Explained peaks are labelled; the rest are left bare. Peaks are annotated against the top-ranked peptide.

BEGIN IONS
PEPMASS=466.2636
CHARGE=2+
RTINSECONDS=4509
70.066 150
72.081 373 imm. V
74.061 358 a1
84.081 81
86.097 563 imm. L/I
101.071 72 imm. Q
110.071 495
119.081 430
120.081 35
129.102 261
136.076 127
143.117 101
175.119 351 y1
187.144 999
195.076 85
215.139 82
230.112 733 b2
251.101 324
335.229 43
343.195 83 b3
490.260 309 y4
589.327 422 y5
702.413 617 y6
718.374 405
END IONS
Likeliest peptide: TQLVLSDR [0.50]; alternatively TQIVLSDR [0.50]
These differ only by I and L, which have the same mass.

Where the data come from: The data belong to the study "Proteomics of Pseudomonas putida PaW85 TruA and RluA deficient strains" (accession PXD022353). Material from Pseudomonas putida KT2440 was analysed. Sample details: strain: PaW85 (KT2440 isogenic); material: whole cells; genotype: rluA deletion; medium: M9 glucose + casamino acids; time: mid-log phase. Digestion: trypsin. Instrument of acquisition: LTQ Orbitrap XL.